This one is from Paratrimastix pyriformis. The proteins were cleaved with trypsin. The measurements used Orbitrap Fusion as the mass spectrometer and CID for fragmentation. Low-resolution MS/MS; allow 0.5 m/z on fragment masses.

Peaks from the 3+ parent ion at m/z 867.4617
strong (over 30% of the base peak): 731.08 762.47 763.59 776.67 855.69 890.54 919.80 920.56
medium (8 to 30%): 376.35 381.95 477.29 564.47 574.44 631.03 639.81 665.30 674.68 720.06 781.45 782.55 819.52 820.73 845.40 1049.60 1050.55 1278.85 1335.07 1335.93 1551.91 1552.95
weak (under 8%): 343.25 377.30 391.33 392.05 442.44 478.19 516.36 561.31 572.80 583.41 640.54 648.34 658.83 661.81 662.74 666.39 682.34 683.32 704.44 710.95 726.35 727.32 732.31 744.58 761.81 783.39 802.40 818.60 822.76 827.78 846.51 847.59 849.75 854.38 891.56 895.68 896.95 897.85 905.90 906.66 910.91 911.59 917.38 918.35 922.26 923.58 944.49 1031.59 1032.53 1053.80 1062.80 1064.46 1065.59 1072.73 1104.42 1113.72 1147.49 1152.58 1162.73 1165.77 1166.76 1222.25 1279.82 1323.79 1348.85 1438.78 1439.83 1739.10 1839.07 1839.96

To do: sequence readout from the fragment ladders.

The precursor at m/z 867.4617, charge 3+, has a neutral mass of 2599.363 Da.

y ions in order from the C-terminus, measured from water plus a proton (19.018):
y1 376.35: +357.33 = K(+229.16)
y2 477.29: +100.94 = T
y3 564.47: +87.18 = S
y4 665.30: +100.83 = T
y5 762.47: +97.17 = P
y7 1049.60: +287.13 = possibly M + R, or T + W (order not shown)
y8 1162.73: +113.13 = L/I
What remains between the final y ion and the whole peptide (MH+)? 1437.64 = residues left unassigned

b series, read from the N-terminus, starting from a proton (1.007):
b1 343.25: +342.24 = L/I with the terminal +229.16
b2 442.44: +99.19 = V
b? 802.40: +359.96 = residues left unassigned
b? 917.38: +114.98 = D
b? 1064.46: +147.08 = F
b? 1165.77: +101.31 = T
b? 1278.85: +113.08 = L/I
b? 1438.78: +159.93 = C(+57.02)
b? 1551.91: +113.13 = L/I
b? 1839.07: +287.16 = possibly M + R, or T + W (order not shown)

Result: [+229.1629]-LV[gap 359.96]DFTLC[+57.0215]L[gap 287.16]PTSTK[+229.1629], incomplete where a mass is shown. L stands for leucine or isoleucine, which have the same mass.

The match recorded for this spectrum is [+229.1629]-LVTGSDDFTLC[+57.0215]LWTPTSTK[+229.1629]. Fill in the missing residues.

TGSD weighs 360.128, for the gap of 359.96.
WT weighs 287.127, for the gap of 287.16.
The peptide's calculated mass is 2599.361 Da.

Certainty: confident
Labelled peaks: 343.25 [b1], 376.35 [y1], 377.30 [y1 M+1], 381.95 [y5++], 442.44 [b2], 477.29 [y2], 478.19 [y2 M+1], 564.47 [y3], 574.44 [b9-H2O++], 631.03 [b10-H2O++], 639.81 [b10++], 661.81 [y9++], 665.30 [y4], 666.39 [y4 M+1], 720.06 [b11++], 762.47 [y5], 763.59 [y5 M+1], 776.67 [b12++], 802.40 [b6], 845.40 [y6-H2O], 917.38 [b7], 919.80 [b14++], 1031.59 [y7-H2O], 1032.53 [y7-NH3], 1049.60 [y7], 1050.55 [y7 M+1], 1064.46 [b8], 1065.59 [b8 M+1], 1162.73 [y8], 1165.77 [b9], 1166.76 [b9 M+1], 1278.85 [b10], 1279.82 [b10 M+1], 1438.78 [b11], 1439.83 [b11 M+1], 1551.91 [b12], 1552.95 [b12 M+1], 1839.07 [b14], 1839.96 [b14 M+1]